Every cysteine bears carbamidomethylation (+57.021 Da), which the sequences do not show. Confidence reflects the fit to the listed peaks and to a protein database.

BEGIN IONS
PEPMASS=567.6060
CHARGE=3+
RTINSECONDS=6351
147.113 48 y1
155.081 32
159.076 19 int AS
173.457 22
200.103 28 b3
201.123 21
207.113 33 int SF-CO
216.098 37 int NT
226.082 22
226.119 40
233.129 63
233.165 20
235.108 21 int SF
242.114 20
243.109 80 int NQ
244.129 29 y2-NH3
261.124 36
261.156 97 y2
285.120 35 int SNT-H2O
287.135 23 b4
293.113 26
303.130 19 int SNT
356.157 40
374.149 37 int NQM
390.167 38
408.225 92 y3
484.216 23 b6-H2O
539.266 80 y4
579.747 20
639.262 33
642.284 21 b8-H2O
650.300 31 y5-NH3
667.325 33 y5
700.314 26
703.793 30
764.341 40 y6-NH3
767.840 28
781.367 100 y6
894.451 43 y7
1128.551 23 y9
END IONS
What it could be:
1. GAASNTASFLNQMFNK (confidence 0.99)
PTMs: none
Mass error: -1.5 ppm
Matched intensity: 66%
Bond coverage: 10 of 15
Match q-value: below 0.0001
Protein: Autotransporter beta-domain protein (HMPREF0397_1283, D5RDJ8)
Position in protein: 909-924
Stretches of unproven order: G1-A3, N5-A7, S8-F9

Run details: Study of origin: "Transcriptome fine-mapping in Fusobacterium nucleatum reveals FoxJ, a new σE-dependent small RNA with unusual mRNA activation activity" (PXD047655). The sample analysed here came from Fusobacterium nucleatum subsp. nucleatum ATCC 23726. Sample details: strain: ATCC 23726; material: cells; genome: NZ_CP028109.1. Peptides were generated by digestion with trypsin. Acquired on Orbitrap Fusion with HCD.